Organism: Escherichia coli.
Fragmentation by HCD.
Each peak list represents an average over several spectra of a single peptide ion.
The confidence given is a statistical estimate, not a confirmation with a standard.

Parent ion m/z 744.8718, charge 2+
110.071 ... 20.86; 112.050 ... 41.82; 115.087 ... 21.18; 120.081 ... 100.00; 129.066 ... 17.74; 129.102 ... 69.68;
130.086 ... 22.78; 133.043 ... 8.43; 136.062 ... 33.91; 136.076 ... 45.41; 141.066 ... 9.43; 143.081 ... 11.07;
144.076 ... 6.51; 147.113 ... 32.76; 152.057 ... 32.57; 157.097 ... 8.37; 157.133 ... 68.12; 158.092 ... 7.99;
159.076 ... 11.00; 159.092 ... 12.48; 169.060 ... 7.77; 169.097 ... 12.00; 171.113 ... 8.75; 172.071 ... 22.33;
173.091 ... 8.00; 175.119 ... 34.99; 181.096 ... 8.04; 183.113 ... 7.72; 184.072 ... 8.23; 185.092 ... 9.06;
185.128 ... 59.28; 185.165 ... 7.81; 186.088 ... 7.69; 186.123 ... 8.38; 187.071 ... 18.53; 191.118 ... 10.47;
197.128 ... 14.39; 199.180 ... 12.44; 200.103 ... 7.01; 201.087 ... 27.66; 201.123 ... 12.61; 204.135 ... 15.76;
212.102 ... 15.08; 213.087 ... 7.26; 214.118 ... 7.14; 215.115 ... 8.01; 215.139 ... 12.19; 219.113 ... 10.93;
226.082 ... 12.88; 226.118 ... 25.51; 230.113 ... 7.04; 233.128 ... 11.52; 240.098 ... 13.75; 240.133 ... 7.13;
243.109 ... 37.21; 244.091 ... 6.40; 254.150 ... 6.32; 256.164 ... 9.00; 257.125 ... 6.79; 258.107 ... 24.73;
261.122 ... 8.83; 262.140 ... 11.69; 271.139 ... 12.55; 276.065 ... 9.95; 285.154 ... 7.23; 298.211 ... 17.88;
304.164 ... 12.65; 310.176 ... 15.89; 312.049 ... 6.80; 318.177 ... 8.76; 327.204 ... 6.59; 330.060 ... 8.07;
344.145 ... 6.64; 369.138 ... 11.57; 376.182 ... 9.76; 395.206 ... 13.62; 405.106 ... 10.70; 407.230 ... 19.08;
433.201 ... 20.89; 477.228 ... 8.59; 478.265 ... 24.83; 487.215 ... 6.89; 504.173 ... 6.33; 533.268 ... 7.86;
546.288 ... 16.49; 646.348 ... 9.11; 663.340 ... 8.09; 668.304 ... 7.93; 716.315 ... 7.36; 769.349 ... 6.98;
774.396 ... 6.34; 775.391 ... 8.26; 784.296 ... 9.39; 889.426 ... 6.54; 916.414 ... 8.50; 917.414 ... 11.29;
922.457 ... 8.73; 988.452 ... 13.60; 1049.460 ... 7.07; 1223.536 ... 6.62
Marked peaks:
* 147.113 = y1 +K
* 204.135 = y2 +G
* 433.201 = y4 +NN[Deamidated]
* 546.288 = y5 +L
* 774.396 = y7 +EV
* 889.426 = y8 +D
* 1049.460 = y9 +C[Carbamidomethyl]
* 185.128 = b2 +AI
* 298.211 = b3 +I
* 129.102 = y1-H2O
* 130.086 = y1-NH3
* 186.123 = y2-H2O
* 157.133 = a2
* 133.043 = imm. C(cam)
Possible sequences:
1) AIIAAC[Carbamidomethyl]DEVLNN[Deamidated]GK (0.60)
2) AIIAAC[Carbamidomethyl]DEVLN[Deamidated]NGK (0.40)
These differ only in where the modification sits.
Protein: Aspartate ammonia-lyase (aspA, P0AC38) | Protein's organism: Escherichia coli